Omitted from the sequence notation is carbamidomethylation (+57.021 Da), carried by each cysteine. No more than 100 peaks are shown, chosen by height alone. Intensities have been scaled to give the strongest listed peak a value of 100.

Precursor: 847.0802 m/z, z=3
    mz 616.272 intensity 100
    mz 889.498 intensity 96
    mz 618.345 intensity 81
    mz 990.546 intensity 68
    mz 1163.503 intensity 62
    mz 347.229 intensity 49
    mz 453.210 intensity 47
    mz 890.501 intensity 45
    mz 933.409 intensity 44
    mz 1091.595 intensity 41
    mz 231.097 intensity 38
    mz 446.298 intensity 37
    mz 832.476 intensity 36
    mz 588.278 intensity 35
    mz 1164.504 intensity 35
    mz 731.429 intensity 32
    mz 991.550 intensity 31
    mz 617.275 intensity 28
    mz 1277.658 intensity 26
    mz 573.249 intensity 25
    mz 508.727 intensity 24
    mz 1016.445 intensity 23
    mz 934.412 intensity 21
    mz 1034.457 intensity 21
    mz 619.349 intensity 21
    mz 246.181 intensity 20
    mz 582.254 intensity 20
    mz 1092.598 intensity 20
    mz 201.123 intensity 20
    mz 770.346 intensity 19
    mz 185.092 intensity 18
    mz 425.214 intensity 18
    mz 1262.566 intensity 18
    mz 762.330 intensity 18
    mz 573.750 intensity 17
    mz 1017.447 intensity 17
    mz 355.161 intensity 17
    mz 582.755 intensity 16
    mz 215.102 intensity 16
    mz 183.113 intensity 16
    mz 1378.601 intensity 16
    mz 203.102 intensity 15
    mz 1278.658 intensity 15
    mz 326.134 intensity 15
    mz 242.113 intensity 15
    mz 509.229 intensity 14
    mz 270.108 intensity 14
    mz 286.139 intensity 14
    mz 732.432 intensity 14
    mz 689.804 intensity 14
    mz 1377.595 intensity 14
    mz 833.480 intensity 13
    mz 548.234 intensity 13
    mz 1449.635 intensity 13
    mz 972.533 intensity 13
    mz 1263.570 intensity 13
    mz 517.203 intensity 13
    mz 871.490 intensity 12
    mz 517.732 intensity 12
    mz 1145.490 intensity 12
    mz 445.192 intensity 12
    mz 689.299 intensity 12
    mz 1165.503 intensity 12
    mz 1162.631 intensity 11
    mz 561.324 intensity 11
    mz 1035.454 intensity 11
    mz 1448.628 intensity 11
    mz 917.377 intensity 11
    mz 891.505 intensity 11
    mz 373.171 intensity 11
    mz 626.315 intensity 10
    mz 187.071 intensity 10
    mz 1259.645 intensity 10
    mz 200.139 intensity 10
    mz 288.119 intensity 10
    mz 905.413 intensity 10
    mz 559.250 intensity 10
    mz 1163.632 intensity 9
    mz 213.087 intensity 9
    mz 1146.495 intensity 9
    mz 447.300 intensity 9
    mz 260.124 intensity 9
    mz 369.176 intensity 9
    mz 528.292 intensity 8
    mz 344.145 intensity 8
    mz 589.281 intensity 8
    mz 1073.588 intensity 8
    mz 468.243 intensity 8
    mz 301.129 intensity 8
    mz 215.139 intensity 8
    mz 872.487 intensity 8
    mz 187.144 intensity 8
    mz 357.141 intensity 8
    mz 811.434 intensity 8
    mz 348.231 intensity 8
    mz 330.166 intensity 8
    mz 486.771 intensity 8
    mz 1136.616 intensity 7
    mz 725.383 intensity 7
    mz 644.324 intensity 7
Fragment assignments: 616.27 -> b5, 889.50 -> y9, 618.35 -> y6, 990.55 -> y10, 1163.50 -> b10, 347.23 -> y3, 453.21 -> b4, 890.50 -> y9 13C, 933.41 -> b8, 1091.60 -> y11, 231.10 -> TE internal, 446.30 -> y4, 832.48 -> y8, 588.28 -> a5, 1164.50 -> b10 13C, 731.43 -> y7, 991.55 -> y10 13C, 617.28 -> b5 13C, 1277.66 -> y13, 573.25 -> b10-18^2, 508.73 -> b9-18^2, 1016.45 -> b9-18, 934.41 -> b8 13C, 1034.46 -> b9, 619.35 -> y6 13C, 246.18 -> y2, 582.25 -> b10^2, 1092.60 -> y11 13C, 201.12 -> b2, 770.35 -> b7, 185.09 -> TT-18 internal, 425.21 -> a4, 1262.57 -> b11, 573.75 -> b10-18^2 13C, 1017.45 -> b9-18 13C, 582.76 -> b10^2 13C, 215.10 -> VD internal, 183.11 -> b2-18, 1378.60 -> b12 13C, 203.10 -> TT internal, 1278.66 -> y13 13C, 326.13 -> EVD-18 internal, 242.11 -> TTG-18 internal, 509.23 -> b9-18^2 13C, 270.11 -> DAT-18 internal, 286.14 -> VDA internal, 732.43 -> y7 13C, 689.80 -> b12^2 13C, 1377.60 -> b12, 833.48 -> y8 13C, 548.23 -> PGYTE internal, 1449.64 -> b13 13C, 972.53 -> y10-18, 1263.57 -> b11 13C, 517.20 -> TDHY internal, 871.49 -> y9-18, 517.73 -> b9^2, 1145.49 -> b10-18, 445.19 -> TEVD internal, 689.30 -> b12^2, 1165.50 -> b10 13C2, 1162.63 -> y12, 561.32 -> y5, 1035.45 -> b9 13C, 1448.63 -> b13, 891.51 -> y9 13C2, 373.17 -> GDVT internal, 187.07 -> DA internal, 1259.65 -> y13-18, 288.12 -> DAT internal, 905.41 -> a8, 1163.63 -> y12 13C, 213.09 -> TE-18 internal, 1146.50 -> b10-18 13C, 447.30 -> y4 13C, 260.12 -> TTG internal, 344.15 -> EVD internal, 589.28 -> a5 13C, 1073.59 -> y11-18, 301.13 -> HY internal, 215.14 -> y4-17^2, 872.49 -> y9-18 13C, 348.23 -> y3 13C, 330.17 -> TEV internal, 486.77 -> y10-18^2
Proposed peptide: VTDHYPGYTEVDATTGTIGDVTVK
Probability correct: 99%
Runners-up: none in contention
Calculated monoisotopic mass: 2538.2126 Da | Precursor mass error: +2.4 ppm | Matched intensity: 93% | Bond coverage: 19 of 23 | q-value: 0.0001 | Observed mass: 2538.219 Da

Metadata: The material is from Roseburia intestinalis L1-82. Sample details: strain: L1-82; genome: PRJNA30005; medium: YCFA with 0.5% glucose; time: mid-exponential phase. Proteolysis was carried out with trypsin. The measurements used Q Exactive as the mass spectrometer and HCD for fragmentation.